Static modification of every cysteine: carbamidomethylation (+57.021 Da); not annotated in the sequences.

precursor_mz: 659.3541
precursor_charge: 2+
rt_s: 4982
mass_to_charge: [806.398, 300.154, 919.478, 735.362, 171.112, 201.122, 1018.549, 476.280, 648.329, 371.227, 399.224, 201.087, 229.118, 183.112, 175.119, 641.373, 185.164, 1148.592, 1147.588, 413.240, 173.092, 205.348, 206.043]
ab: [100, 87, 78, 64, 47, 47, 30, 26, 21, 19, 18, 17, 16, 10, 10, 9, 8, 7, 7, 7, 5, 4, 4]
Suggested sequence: VAEVIASGDLTSR
Conf.: 99%
Competing matches: none in contention
Modifications: none | Molecular formula: C55H96N16O21 | Calculated monoisotopic mass: 1316.6936 Da | Mass error: +0.0 ppm
Fragment assignments: b2 (171.112); internal AE-CO (173.092); y1 (175.119); internal AE (201.087); internal EV-CO (201.122); internal EV (229.118); b3 (300.154); a4 (371.227); b4 (399.224); internal AEVI (413.240); y4 (476.280); y6 (648.329); y7 (735.362); y8 (806.398); y9 (919.478); y10 (1018.549); y11 (1147.588); y11 isotope (1148.592)

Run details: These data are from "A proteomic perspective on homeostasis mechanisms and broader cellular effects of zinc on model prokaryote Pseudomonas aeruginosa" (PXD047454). The sample comes from Pseudomonas aeruginosa PAO1. Sample details: material: cells; medium: M9 minimal medium; time: 16 h (mid-log phase). Digestion of the proteins employed trypsin. Spectrometer: Q Exactive.